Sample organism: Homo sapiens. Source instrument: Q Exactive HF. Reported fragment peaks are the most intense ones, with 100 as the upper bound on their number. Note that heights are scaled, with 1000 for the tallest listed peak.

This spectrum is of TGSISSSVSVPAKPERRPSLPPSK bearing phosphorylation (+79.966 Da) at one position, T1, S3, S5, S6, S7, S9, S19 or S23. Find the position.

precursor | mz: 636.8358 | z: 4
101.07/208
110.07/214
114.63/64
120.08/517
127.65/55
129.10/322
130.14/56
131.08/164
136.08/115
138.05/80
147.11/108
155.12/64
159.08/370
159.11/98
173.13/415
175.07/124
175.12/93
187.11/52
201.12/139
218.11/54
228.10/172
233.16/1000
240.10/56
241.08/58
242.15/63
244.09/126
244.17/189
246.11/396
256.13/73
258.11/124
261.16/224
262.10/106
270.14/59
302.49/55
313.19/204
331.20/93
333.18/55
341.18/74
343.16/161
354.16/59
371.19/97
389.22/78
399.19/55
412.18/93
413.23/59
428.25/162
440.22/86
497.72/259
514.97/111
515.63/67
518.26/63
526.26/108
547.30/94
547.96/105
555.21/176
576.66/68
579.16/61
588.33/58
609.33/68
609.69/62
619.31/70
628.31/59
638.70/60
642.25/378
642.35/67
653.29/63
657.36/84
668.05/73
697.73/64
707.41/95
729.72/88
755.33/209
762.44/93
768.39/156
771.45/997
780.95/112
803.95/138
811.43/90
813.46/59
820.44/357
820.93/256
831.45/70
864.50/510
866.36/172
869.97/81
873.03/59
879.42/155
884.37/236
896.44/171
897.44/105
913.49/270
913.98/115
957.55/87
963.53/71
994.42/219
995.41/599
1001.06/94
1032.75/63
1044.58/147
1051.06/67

Compatible with y3 at 331.20 and y4 at 428.25: S19. Not compatible: S23. With the modification on S19 there is a fit to y14+++ at 547.30, y14++ at 820.44 and y15++ at 869.97; with it on S9 there is not. Compatible with y14+++ at 547.30, y14++ at 820.44 and y16++ at 913.49: S19. Not compatible: S7. The modification resides on S19; written in full, TGSISSSVSVPAKPERRPS(+79.97)LPPSK.

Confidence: highly likely
Peak identities: y1 at 147.11, y3 at 331.20, y4 at 428.25, y14++ at 820.44, y14+++ at 547.30, y15++ at 869.97, y16++ at 913.49, y16+++ at 609.33, y17+++ at 642.35, b2 at 159.08, b3 at 246.11, y1-H2O at 129.10, y3-H2O at 313.19, y7-H3PO4 at 707.41, y14-H3PO4++ at 771.45, y14-H2O++ at 811.43, y16-H3PO4++ at 864.50, y18-H3PO4++ at 957.55, y19-H3PO4++ at 1001.06, y20-H3PO4++ at 1044.58, b3-H2O at 228.10, b4-H2O at 341.18, a2 at 131.08, a3 at 218.11, int SSS-H2O at 244.09, int SSS at 262.10, y14++ isotope at 820.93, y16++ isotope at 913.98